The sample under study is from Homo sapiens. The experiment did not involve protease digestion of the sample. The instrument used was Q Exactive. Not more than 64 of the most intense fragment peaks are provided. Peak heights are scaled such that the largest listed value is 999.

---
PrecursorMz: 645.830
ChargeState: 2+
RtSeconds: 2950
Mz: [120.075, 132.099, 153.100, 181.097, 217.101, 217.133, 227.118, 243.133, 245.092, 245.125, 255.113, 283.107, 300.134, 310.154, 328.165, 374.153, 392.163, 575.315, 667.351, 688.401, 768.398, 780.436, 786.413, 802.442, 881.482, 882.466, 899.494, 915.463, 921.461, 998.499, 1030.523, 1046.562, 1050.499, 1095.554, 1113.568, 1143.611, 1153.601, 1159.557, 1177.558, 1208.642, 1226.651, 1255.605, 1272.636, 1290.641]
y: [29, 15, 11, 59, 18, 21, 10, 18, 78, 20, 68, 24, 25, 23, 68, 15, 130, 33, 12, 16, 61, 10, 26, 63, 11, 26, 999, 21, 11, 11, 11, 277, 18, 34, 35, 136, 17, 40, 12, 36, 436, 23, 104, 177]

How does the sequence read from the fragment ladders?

Neutral mass 1289.645 Da (precursor m/z 645.830, 2+).

y ions: C-terminus first, starting mass water plus a proton (19.018):
y1 132.099: +113.081 = L/I
y(n) 575.315: +443.216 = an unresolved gap
y(n) 688.401: +113.086 = L/I
y(n) 802.442: +114.041 = N
y(n) 899.494: +97.052 = P
y(n) 1046.562: +147.068 = F
y(n) 1143.611: +97.049 = P
MH+ - last y ion: 147.04 = M(+15.99)

b ladder as read from the N-terminus, with a proton (1.007) as the base:
b2 245.092: +244.085 = possibly D + E, or M(+15.99) + P
b3 392.163: +147.071 = F
b(n) 1030.523: +638.360 = an unresolved gap
b(n) 1159.557: +129.034 = E
Last b -> MH+ - H2O (whole peptide): 113.09 = L/I

Between the cleavages of b 1030.523 and y 575.315, by the precursor mass: 314.18 = possibly K + W

Reading, N- to C-terminus: M[Oxidation]PFPNL[314.18]EL (unresolved stretches are given as masses). L = Leu or Ile.

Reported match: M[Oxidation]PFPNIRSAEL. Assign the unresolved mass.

RSA accounts for the 314.18 gap (calc. 314.170).
Total: 1289.644 Da calculated, 1289.645 Da from the precursor.

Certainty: 0.99
Explained peaks:
- 132.099: y(1)
- 181.097: b(2)-CH4SO
- 217.101: a(2)
- 243.133: y(2)-H2O
- 245.092: b(2)
- 328.165: b(3)-CH4SO
- 374.153: b(3)-H2O
- 392.163: b(3)
- 575.315: y(5)
- 688.401: y(6)
- 802.442: y(7)
- 881.482: y(8)-H2O
- 882.466: y(8)-NH3
- 899.494: y(8)
- 1030.523: b(9)
- 1046.562: y(9)
- 1095.554: b(10)-CH4SO
- 1143.611: y(10)
- 1159.557: b(10)